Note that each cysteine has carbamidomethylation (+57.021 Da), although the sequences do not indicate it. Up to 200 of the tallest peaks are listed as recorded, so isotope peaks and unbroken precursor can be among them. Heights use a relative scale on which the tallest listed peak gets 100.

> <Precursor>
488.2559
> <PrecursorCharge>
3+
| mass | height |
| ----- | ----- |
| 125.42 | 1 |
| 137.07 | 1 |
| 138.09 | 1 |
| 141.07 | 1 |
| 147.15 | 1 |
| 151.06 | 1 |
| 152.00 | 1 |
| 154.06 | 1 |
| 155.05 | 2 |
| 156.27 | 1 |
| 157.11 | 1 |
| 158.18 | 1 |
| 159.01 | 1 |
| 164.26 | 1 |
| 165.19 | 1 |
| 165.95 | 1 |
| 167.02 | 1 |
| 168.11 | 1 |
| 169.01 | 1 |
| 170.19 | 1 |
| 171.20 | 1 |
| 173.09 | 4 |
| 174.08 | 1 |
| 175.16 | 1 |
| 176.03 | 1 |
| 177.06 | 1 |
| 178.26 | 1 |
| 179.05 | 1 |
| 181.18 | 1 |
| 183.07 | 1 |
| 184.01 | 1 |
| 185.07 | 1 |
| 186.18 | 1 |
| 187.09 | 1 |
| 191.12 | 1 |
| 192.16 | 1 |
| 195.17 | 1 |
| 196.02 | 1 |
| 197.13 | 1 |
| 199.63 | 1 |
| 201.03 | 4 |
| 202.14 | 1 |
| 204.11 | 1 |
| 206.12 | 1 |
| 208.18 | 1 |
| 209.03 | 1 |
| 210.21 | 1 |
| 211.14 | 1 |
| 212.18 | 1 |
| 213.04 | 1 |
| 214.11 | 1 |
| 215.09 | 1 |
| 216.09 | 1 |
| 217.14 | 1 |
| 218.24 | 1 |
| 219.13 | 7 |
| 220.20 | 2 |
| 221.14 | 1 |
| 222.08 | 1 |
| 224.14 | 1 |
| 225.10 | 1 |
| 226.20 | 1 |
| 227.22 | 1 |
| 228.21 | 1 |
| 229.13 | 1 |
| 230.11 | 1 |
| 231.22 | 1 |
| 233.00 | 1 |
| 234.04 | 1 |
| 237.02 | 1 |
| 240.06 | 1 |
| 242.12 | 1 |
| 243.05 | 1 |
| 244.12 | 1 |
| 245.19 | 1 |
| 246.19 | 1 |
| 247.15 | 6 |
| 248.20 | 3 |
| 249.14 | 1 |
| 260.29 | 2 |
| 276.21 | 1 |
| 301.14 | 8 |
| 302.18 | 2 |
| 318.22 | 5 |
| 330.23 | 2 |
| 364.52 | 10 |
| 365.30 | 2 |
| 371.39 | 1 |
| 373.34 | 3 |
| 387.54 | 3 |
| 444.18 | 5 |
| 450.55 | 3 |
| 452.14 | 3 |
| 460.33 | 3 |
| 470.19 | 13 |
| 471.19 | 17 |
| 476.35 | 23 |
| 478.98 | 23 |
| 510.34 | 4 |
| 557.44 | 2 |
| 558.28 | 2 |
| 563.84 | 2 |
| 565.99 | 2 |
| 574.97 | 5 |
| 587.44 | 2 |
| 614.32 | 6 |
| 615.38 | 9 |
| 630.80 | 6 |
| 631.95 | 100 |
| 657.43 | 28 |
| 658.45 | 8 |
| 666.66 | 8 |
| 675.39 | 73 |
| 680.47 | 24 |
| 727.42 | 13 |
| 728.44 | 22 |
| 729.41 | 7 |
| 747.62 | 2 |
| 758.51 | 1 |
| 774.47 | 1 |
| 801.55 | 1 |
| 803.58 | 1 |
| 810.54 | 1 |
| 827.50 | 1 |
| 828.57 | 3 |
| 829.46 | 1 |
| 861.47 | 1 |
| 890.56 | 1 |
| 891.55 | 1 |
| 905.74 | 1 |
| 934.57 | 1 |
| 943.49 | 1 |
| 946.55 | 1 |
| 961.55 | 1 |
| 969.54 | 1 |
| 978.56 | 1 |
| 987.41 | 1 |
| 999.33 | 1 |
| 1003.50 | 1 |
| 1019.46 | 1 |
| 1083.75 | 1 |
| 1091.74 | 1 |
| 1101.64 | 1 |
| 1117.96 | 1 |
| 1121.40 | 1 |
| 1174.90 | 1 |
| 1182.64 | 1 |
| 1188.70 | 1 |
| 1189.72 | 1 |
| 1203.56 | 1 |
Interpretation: LSNENFVSKAPEK
Confidence in the match: very strong
Modifications: none; Elemental formula: C64H103N17O22; Matched intensity: 38%; Backbone bonds with an ion: 4 of 12; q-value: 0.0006; From protein: Valine--tRNA ligase (valS, A6QHJ8); Protein's organism: Staphylococcus aureus; Residues the ladder does not order: E4-A10, P11-K13
Peak identities: 373.34: y3+, 574.97: y10++, 631.95: y11++, 675.39: y12++, 450.55: y12+++, 201.03: b2+, 565.99: y10-H2O++, 173.09: a2+

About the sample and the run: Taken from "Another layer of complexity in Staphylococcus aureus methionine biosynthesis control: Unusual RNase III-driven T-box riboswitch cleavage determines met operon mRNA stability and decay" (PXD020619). Origin (species): Staphylococcus aureus subsp. aureus str. Newman. The enzyme used for digestion was trypsin. Fragments were measured at unit resolution, so match them within 0.5 m/z.